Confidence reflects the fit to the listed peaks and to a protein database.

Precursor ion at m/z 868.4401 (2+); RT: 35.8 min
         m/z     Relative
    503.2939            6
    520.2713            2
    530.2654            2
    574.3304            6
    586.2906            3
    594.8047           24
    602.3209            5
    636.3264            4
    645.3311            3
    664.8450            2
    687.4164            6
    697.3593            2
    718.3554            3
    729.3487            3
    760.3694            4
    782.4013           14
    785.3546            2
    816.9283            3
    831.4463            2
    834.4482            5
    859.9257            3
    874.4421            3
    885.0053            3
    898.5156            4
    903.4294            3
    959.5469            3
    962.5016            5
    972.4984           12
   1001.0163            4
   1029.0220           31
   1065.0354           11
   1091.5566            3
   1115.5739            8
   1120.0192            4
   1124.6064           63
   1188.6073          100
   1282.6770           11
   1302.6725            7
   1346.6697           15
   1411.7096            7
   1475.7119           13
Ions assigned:
503.2939 y4
530.2654 b5-18
574.3304 y5
586.2906 y10-17^2+
594.8047 y10^2+
636.3264 y11-18^2+
645.3311 b6
687.4164 y6
729.3487 y13-18^2+
834.4482 y7
859.9257 prec-17^2+
898.5156 y8-64
962.5016 y8
1091.5566 y9
1124.6064 y10-64
1188.6073 y10
1282.6770 y12-64
1346.6697 y12
1411.7096 y13-64
1475.7119 y13
What it could be: {"LFEGTPEQM(ox)LASLQR": "firm, 99%"}
PTMs: oxidation on M9
Elemental formula: C75H122N20O25S
Precursor error: +2.6 ppm
Bond coverage: 9 of 14

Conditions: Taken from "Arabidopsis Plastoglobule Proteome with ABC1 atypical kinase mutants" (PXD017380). The biological material was derived from Arabidopsis thaliana. The sample: strain: Col-0; time: 2.5 weeks growth; medium: soil, 16 hour photoperiod. For digestion, trypsin was used. Acquisition instrument: Q Exactive.